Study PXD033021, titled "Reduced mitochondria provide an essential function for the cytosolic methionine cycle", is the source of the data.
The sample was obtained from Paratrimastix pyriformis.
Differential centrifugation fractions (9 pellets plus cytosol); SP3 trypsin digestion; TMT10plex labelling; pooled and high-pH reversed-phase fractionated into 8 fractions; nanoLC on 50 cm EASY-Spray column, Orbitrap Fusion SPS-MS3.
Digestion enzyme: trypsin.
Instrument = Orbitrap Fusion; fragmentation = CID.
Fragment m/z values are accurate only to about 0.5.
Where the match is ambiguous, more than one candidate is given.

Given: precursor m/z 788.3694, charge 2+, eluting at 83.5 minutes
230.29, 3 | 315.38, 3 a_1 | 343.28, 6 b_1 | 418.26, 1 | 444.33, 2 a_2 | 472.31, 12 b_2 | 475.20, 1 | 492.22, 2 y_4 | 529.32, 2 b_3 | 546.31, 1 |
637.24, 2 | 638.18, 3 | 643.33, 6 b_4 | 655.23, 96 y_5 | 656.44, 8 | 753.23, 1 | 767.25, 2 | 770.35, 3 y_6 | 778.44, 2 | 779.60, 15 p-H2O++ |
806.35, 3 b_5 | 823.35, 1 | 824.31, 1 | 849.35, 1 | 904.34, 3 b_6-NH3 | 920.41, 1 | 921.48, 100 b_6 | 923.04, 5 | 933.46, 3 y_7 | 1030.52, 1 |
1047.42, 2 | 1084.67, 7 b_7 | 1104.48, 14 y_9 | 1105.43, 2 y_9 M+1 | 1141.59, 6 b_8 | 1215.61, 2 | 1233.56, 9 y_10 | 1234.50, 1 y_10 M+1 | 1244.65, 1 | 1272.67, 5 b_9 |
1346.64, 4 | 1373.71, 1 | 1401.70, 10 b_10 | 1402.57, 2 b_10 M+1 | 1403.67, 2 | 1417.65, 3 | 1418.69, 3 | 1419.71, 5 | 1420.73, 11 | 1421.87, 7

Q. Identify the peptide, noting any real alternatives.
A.
1. (tmt)-LEGNYDYGMER - confident

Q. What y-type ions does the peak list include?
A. y4, y5, y6, y7, y9 and y10.

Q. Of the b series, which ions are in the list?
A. b1, b2, b3, b4, b5, b6, b7, b8, b9 and b10.

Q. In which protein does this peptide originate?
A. Coatomer subunit beta' (PAPYR_10407, A0ABQ9YMM1), residues 248 to 258.

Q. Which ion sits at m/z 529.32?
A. The identity of the m/z 529.32 peak is b_3: the first 3 residues (LEG), charge 1+.